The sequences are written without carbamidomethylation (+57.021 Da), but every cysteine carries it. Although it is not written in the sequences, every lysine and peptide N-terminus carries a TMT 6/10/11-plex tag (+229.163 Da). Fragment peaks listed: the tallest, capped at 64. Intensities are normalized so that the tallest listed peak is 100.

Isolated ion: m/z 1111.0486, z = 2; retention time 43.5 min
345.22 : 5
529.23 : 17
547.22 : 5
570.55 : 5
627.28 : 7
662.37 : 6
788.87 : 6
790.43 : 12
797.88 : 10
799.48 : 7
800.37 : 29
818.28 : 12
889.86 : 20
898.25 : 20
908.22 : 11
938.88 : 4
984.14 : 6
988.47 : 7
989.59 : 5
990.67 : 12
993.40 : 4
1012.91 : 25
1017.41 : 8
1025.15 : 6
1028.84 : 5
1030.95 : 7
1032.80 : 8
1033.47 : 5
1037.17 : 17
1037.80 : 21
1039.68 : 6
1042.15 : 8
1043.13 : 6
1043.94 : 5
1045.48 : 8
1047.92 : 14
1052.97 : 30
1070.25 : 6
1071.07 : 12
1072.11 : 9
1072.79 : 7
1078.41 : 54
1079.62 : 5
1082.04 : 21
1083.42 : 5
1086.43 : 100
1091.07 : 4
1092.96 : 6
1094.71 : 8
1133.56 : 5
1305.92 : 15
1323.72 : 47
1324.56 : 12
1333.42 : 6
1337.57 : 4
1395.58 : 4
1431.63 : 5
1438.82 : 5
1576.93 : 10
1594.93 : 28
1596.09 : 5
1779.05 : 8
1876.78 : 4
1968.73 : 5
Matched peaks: y3 +GKK (790.43); y5 +AE (990.67); y8 +GFE (1323.72); y8^2 (662.37); y9 +D (1438.82); y11 +GV (1594.93); y11^2 (797.88); y13 +S(ph)D (1876.78); y13^2 (938.88); b1 +D (345.22); b3 +S(ph)D (627.28); b6 +GVD (898.25); b11 (1431.63); y11-H2O (1576.93); y11-H2O^2 (788.87); y13-H3PO4 (1779.05); y13-H3PO4^2 (889.86); b3-H3PO4 (529.23); b6-H3PO4 (800.37); b9-H3PO4 (1133.56); b11-H3PO4 (1333.42); y8 13C (1324.56); y11 13C (1596.09)
Assignment: DS(ph)DGVDGFEAEGKK 90%
Chemical formula: C84[13C]12H153N19[15N]3O35P
Calculated mass: 2220.0920 Da
Intensity explained: 36%
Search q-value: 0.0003
Protein match: Zinc finger RNA-binding protein (ZFR, Q96KR1)
Species: Homo sapiens
Measured neutral mass: 2220.083 Da

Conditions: Species: Homo sapiens. The sample: strain: HEK293T; material: cells; extract: phosphopeptide enrichment (Fe-NTA); fraction: 4. Digestion was done with trypsin. Fragmentation: CID; instrument: Orbitrap Fusion Lumos. Fragment tolerance: 0.5 m/z.